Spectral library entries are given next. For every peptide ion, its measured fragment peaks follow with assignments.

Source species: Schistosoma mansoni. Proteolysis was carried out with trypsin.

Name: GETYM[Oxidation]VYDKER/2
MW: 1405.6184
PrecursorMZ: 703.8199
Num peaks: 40
101.0712 26
110.0713 37
120.0807 17
129.1023 100
130.0864 22
136.0757 59 imm Y
141.0660 11
147.1125 41
159.0765 17 a2
175.1185 48 y1
185.0914 18
185.1646 14
187.0712 26 b2
201.1230 10
204.1343 11
213.1592 23
237.1217 19
270.1074 11 b3-H2O
288.1189 16 b3
289.1613 17
342.2016 19
361.2449 11
432.2542 34 y3
462.2334 11
469.2783 11
491.2871 10
495.3119 12
547.2872 14 y4
654.7919 15
710.3464 41 y5
747.3364 10
748.3540 18
809.4142 49 y6
846.3941 15
892.4550 61 y7-CH4SO
956.4399 10
1055.5034 21
1073.4916 10
1074.5077 15
1372.5826 13
Assignment confidence: 0.90

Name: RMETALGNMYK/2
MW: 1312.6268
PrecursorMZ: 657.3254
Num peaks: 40
101.0712 25
104.0534 25 imm M
112.0874 10 imm R-NH3
120.0805 8
129.1023 64 y1-H2O
130.0863 25 y1-NH3
136.0758 75 imm Y
147.1129 48 y1
158.0927 13
175.1189 61
183.1128 11
186.1245 9
198.4409 33
211.1077 10
228.1344 75
242.1502 15 int(ALG)
310.1758 32 y2
311.1355 25
327.2041 8
341.2171 8
348.1882 15
370.2093 14
403.6968 9
419.2256 15
445.2435 12
589.2776 9 b5
662.3104 13
759.3800 10 b7
805.3501 9
825.3730 51
873.4264 100 b8
976.4742 70 a9
988.4377 65
1004.4657 47 b9
1087.5166 13
1111.4658 9
1139.5298 12 y10-H2O
1167.5237 12 b10
1239.5342 9
1313.5845 62
Assignment confidence: 0.90

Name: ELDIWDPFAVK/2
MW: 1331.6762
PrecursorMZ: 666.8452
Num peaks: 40
102.0547 12 a1
110.0718 26
120.0809 30 imm F
129.1021 50 y1-H2O
130.0863 7 y1-NH3
136.0756 10
147.1129 17 y1
159.0916 20 imm W
170.1177 6
175.1193 15
197.1284 38
201.1234 23
215.1393 60 a2
217.1340 6 int(PF-CO)
225.1231 31 b2-H2O
245.1288 17 int(PF)
257.1244 6
316.1650 30 int(PFA)
317.2184 10 y3
340.1492 29 b3-H2O
355.0697 7
358.1611 19 b3
359.0285 50
387.2385 7
407.2289 24
415.2343 11 int(PFAV)
425.2399 7
431.1929 14 int(DPFA)
464.2865 6 y4
561.3392 100 y5
672.3796 5
676.3646 8 y6
716.3414 8
724.3617 14
795.4003 28
862.4420 39 y7
908.4866 8
1009.5178 7
1048.8076 6
1090.5520 9 y9
Assignment confidence: 0.99